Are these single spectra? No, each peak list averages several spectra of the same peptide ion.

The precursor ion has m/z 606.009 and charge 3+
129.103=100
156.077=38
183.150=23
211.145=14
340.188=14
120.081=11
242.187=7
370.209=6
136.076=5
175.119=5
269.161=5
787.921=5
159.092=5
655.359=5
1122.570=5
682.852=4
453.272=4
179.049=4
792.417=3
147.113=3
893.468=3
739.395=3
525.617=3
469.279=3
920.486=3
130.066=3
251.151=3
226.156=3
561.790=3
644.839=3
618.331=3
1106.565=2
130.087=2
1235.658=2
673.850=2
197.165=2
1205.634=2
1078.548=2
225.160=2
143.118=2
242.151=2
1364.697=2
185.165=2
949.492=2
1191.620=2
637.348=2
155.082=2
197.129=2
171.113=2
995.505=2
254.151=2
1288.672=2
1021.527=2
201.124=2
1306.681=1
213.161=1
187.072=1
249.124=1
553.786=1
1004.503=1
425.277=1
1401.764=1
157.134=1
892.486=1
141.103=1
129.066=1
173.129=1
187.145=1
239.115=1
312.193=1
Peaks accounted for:
156.077	y1 +H
269.161	y2 +L
370.209	y3 +T
469.279	y4 +V
655.359	y5 +W
792.417	y6 +H
893.468	y7 +T
1021.527	y8 +Q
1122.570	y9 +T
561.790	y9++
1235.658	y10 +L
618.331	y10++
1364.697	y11 +E
682.852	y11++
739.395	y12++ +L
787.921	y13++ +P
525.617	y13+++
242.187	b2 +LK
251.151	y2-H2O
637.348	y5-H2O
1004.503	y8-NH3
673.850	y11-H2O++
225.160	b2-NH3
340.188	int PLE
453.272	int PLEL
159.092	imm W
Top candidate: LKPLELTQTHWVTLH
Estimated confidence: 99%
Chemical formula: C85H134N22O22
Monoisotopic mass: 1815.0043 Da
Organism: Escherichia coli

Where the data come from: The analysed material came from Escherichia coli. The peptide ions were fragmented by HCD.